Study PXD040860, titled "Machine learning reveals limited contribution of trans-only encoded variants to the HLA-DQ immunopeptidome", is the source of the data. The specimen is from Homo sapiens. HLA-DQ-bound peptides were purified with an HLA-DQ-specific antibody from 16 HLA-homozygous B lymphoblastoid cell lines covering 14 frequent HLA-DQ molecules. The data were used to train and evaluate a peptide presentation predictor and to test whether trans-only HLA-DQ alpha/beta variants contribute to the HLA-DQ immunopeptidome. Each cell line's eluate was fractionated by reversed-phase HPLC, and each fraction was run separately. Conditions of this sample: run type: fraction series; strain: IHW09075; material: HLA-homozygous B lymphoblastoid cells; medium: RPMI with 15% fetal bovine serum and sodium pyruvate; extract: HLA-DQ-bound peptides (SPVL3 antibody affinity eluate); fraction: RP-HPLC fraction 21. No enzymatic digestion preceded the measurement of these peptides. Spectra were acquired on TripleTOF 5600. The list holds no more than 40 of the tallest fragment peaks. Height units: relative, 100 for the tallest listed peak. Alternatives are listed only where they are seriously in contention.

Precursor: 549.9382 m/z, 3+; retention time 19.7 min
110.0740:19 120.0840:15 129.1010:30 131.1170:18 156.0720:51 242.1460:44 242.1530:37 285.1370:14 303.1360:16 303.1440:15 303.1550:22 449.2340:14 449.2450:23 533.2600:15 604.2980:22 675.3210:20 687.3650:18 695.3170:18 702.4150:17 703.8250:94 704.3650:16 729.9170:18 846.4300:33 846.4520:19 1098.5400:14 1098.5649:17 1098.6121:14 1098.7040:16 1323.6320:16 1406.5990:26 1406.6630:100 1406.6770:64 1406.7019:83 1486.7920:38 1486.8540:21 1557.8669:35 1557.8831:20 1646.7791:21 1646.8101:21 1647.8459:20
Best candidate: IQPDKNNYAAMVFH, 0.90
Modified residues: none | Elemental formula: C74H110N20O21S | Calculated mass: 1646.7875 Da | Explained intensity: 37% | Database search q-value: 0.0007 | From protein: Voltage-gated hydrogen channel 1 (HVCN1, Q96D96) | Location: 127-140 | Organism: Homo sapiens | Observed mass: 1646.793 Da | Order not shown by the fragments: I1-Q2, P3-Y8, M11-V12
Annotation:
ion	m/z
y12	1406.66
y12^2+	703.83
y1	156.07
b2	242.15
y5	604.30
y6	675.32
H immonium	110.07
y12-NH3^2+	695.32
y2	303.14
y4	533.26
y2-H2O	285.14
b10-NH3	1098.54